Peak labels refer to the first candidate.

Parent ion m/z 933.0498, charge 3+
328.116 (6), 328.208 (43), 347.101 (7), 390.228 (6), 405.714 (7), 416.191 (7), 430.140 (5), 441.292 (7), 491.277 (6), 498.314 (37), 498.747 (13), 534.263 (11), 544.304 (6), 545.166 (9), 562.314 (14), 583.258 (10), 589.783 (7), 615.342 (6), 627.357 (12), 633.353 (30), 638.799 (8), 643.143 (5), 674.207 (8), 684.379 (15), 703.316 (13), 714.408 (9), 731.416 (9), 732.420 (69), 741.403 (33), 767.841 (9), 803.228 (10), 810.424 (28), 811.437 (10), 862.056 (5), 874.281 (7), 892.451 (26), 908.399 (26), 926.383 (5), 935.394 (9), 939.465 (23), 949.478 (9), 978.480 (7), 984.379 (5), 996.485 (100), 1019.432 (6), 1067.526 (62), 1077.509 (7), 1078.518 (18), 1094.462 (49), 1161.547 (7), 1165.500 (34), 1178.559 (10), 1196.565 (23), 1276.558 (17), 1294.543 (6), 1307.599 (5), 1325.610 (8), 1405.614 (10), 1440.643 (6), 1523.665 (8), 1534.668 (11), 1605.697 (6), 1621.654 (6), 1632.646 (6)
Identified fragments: 328.208 y2 +FR[+6.0201], 441.292 y3 +I, 498.314 y4 +G, 627.357 y5 +E, 684.379 y6 +G, 741.403 y7 +G, 908.399 y8 +S[+79.9663], 1094.462 y10 +GE, 1165.500 y11 +A, 583.258 y11^2+, 1294.543 y12 +E, 390.228 b3 +K[+4.0251]QE, 491.277 b4 +T, 562.314 b5 +A, 633.353 b6 +A, 732.420 b7 +V, 892.451 b8 +C[+57.0215], 949.478 b9 +G, 1078.518 b10 +E, 1632.646 b14, 810.424 y8-H3PO4, 405.714 y8-H3PO4^2+, 939.465 y9-H3PO4, 1019.432 y9-H2O, 996.485 y10-H3PO4, 498.747 y10-H3PO4^2+, 1067.526 y11-H3PO4, 534.263 y11-H3PO4^2+, 1196.565 y12-H3PO4, 1325.610 y13-H3PO4, 1440.643 y14-H3PO4, 1621.654 y15-H3PO4, 984.379 y18-H3PO4^2+, 544.304 b5-H2O, 615.342 b6-H2O, 714.408 b7-H2O, 1161.547 b11-H3PO4, 638.799 b12-H3PO4^2+, 1405.614 b13-H3PO4, 703.316 b13-H3PO4^2+, 1534.668 b14-H3PO4, 767.841 b14-H3PO4^2+, 1605.697 b15-H3PO4, 347.101 int. C[+57.0215]GE
Proposed sequence: K[+4.0251]QETAAVC[+57.0215]GET[+79.9663]DEEAGES[+79.9663]GGEGIFR[+6.0201], high, 99%
Formula: C100[13C]6H165[2H]4N31O51P2S
Monoisotopic mass: 2796.1232 Da
Precursor error: +1.6 ppm
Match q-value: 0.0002
Source protein: Proline-rich protein 12 (PRR12, Q9ULL5)
Precursor neutral mass: 2796.128 Da

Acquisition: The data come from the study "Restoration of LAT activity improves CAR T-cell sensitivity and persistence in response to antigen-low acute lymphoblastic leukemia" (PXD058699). Sample species: Homo sapiens. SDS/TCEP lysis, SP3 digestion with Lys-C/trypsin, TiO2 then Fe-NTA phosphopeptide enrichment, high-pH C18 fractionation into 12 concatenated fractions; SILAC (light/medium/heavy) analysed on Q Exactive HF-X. Experimental condition: strain: Jurkat (CD22BBz CAR clone) co-incubated with NALM6; material: cells; time: 15 min co-incubation; extract: phosphopeptides (TiO2 and Fe-NTA enrichment); fraction: high pH fraction 6. The protease here was trypsin. Precursors were fragmented using HCD; instrument: Q Exactive HF-X.